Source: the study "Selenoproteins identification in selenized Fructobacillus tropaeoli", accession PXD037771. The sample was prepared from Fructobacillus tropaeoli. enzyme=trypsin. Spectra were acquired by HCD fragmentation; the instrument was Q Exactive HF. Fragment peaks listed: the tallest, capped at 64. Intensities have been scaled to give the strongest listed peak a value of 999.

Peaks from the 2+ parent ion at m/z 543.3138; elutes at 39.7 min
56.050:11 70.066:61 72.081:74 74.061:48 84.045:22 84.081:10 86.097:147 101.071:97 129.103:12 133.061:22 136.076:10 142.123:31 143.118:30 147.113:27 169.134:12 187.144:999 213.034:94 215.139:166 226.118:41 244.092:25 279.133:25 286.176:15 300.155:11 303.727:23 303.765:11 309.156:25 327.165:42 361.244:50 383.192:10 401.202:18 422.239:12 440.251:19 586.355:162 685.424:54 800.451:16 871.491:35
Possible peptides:
1. TIADVPQTLK, confident
PTMs: none
Precursor error: +0.2 ppm
Share of listed intensity explained: 88%
Cleavages seen: 6 of 9
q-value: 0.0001
Organism: Fructobacillus tropaeoli
Neutral mass: 1084.613 Da
Residues the ladder does not order: T1-I2, P6-Q7, T8-L9
Peaks accounted for:
56.050 11 unassigned
70.066 61 imm P
72.081 74 imm V
74.061 48 a1
84.045 22 imm Q-NH3
84.081 10 imm K-NH3
86.097 147 imm L/I
101.071 97 imm Q
129.103 12 y1-H2O
133.061 22 unassigned
136.076 10 unassigned
142.123 31 unassigned
143.118 30 unassigned
147.113 27 y1
169.134 12 unassigned
187.144 999 a2
213.034 94 unassigned
215.139 166 b2
226.118 41 int(PQ)
244.092 25 unassigned
279.133 25 unassigned
286.176 15 b3
300.155 11 int(IAD)
303.727 23 unassigned
303.765 11 unassigned
309.156 25 int(PQT-H2O)
327.165 42 int(PQT)
361.244 50 y3
383.192 10 b4-H2O
401.202 18 b4
422.239 12 unassigned
440.251 19 int(PQTL)
586.355 162 y5
685.424 54 y6
800.451 16 y7
871.491 35 y8